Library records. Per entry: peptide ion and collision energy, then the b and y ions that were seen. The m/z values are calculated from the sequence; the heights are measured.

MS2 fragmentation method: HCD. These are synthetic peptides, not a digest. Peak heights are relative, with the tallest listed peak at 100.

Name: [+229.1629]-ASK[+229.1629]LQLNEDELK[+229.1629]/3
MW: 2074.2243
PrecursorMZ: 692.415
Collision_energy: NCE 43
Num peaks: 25
301.207 69 b1
373.252 42 b3++
376.276 100 y1
388.239 49 b2
429.794 33 b4++
489.360 49 y2
493.824 59 b5++
550.366 8 b6++
607.387 15 b7++
618.402 38 y3
671.908 5 b8++
729.422 20 b9++
733.429 17 y4
745.497 27 b3
793.943 3 b10++
858.581 12 b4
862.472 8 y5
976.515 10 y6
986.640 11 b5
1089.599 5 y7
1099.724 2 b6
1213.767 1 b7
1217.657 2 y8
1330.742 2 y9
1457.836 2 b9

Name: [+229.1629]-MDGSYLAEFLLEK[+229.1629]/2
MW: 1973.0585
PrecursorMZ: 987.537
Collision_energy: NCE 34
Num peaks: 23
361.211 30 b1
376.276 88 y1
476.238 100 b2
505.318 47 y2
533.259 13 b3
618.402 46 y3
620.291 23 b4
731.486 27 y4
783.354 36 b5
878.555 33 y5
896.439 35 b6
967.476 29 b7
1007.597 21 y6
1078.635 28 y7
1096.518 31 b8
1191.719 13 y8
1243.587 15 b9
1354.782 5 y9
1356.671 14 b10
1469.755 6 b11
1498.835 14 y11
1598.797 6 b12
1613.862 4 y12

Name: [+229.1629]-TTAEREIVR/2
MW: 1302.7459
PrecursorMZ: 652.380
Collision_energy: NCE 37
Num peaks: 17
175.119 100 y1
274.187 11 y2
331.218 16 b1
387.271 19 y3
432.266 7 b2
459.248 9 b6++
503.303 12 b3
515.790 9 b7++
516.314 20 y4
565.324 15 b8++
632.345 32 b4
672.415 18 y5
788.446 10 b5
917.489 14 b6
973.543 12 y8
1030.573 20 b7
1129.641 71 b8

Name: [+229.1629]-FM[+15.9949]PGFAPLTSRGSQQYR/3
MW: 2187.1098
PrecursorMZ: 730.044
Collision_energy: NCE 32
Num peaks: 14
175.119 50 y1
377.239 58 b1
491.247 8 y8++
524.274 33 b2
646.839 17 y11++
678.348 17 b4
682.357 8 y12++
738.353 33 y6
784.402 8 y14++
825.417 17 b5
832.929 100 y15++
896.454 25 b6
906.446 8 y16++
925.975 8 b15++

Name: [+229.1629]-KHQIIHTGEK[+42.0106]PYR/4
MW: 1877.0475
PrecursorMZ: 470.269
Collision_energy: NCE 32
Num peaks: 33
175.119 23 y1
218.121 12 y3++
248.166 100 b2++
312.195 71 b3++
329.541 11 b6+++
338.182 7 y2
363.224 7 b7+++
368.737 28 b4++
382.231 4 b8+++
425.279 22 b5++
435.235 97 y3
446.730 13 y7++
481.947 8 b10+++
493.809 15 b6++
495.324 37 b2
507.604 19 y12+++
515.259 28 y8++
544.332 8 b7++
571.801 11 y9++
572.843 4 b8++
605.341 25 y4
623.383 8 b3
628.343 14 y10++
637.364 13 b9++
692.373 17 y11++
722.417 4 b10++
734.383 13 y5
736.467 4 b4
791.405 46 y6
849.551 12 b5
892.452 28 y7
1029.511 12 y8
1142.595 6 y9

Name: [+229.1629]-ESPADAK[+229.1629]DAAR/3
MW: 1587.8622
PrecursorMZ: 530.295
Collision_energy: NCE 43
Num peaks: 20
175.119 83 y1
246.156 4 y2
317.193 100 y3
359.213 38 b1
430.761 90 y6++
432.220 8 y4
446.245 51 b2
488.275 3 y7++
572.320 21 y9++
579.332 6 b7++
614.335 12 b4
615.836 23 y10++
636.845 75 b8++
672.364 15 b9++
707.883 18 b10++
729.362 48 b5
800.399 5 b6
860.515 4 y6
1143.632 4 y9
1230.664 3 y10